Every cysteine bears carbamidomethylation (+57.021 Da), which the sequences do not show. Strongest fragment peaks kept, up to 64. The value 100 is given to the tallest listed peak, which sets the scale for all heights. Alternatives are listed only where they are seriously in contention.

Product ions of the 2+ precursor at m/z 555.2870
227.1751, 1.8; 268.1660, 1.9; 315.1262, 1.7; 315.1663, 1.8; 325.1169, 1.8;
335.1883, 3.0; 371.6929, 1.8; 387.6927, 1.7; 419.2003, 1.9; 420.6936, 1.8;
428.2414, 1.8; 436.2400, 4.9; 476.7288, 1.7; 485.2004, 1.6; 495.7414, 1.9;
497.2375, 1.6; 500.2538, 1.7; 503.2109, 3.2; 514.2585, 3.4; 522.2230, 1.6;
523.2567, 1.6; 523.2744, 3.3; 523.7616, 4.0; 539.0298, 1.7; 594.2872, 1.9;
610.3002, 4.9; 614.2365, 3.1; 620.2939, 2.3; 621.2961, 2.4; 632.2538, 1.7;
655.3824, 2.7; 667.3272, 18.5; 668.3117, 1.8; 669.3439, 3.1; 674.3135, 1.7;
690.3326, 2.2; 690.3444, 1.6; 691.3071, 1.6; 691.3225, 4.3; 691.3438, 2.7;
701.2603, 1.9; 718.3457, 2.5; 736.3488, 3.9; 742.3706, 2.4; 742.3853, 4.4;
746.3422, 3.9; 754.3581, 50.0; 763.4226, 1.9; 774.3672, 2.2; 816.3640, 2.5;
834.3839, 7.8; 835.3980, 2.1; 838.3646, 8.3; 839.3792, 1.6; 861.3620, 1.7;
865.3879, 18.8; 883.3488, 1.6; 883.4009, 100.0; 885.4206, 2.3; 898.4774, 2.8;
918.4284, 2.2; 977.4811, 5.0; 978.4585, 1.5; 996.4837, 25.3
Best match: ILESGSSTTSK, 99%
Mass error: -1.6 ppm; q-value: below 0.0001; From protein: DUF4843 domain-containing protein (D1632_03605, A0A3M7LHJ0); Position in protein: 108-118; Residues the ladder does not order: T9-K11
Explained peaks:
* 883.4009 = y9
* 754.3581 = y8
* 996.4837 = y10
* 865.3879 = y9-H2O
* 667.3272 = y7
* 436.2400 = y4
* 610.3002 = y6
* 736.3488 = y8-H2O
* 523.2744 = y5
* 335.1883 = y3
* 227.1751 = b2

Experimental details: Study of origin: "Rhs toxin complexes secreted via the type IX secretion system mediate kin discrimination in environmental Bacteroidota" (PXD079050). organism=Chryseobacterium nematophagum. Digested with trypsin. The data come from timsTOF HT.